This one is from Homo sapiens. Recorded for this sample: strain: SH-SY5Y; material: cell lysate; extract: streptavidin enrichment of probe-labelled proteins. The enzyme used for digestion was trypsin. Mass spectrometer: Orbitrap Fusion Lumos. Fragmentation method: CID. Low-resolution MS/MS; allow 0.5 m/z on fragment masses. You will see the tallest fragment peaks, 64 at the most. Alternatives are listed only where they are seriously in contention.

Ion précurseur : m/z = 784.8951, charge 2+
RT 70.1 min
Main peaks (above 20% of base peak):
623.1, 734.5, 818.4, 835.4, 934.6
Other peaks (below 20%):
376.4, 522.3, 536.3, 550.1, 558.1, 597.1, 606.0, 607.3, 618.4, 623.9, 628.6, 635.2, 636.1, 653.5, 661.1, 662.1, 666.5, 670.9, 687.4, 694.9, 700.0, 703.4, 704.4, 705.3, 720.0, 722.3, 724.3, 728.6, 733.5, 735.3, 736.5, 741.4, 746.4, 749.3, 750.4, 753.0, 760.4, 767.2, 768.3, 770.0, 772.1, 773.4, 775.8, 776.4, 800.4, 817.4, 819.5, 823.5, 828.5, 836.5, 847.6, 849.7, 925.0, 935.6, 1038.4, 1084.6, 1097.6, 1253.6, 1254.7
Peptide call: IDENYSLPTC(+57.02)K(+229.16) (confidence 99%)
Modified residues: carbamidomethylation on C10 and a TMT 6/10/11-plex tag on K11
Chemical formula: C65[13C]4H110N15[15N]O23S
Calculated mass: 1567.7755 Da
Error: +0.1 ppm
Bond coverage: 8 of 10
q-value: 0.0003
Organism: Homo sapiens
Measured neutral mass: 1567.776 Da
Assignments:
y1	376.4
y2	536.3
y4	734.5
y5	847.6
y6	934.6
y7	1097.6
y9^2	670.9
y10^2	728.6
b5	635.2
b6	722.3
b7	835.4
b6-H2O	704.4
b7-H2O	817.4
b7-NH3	818.4
a5	607.3
y4 M+1	735.3
b7-NH3 M+1	819.5
b7 M+1	836.5
y6 M+1	935.6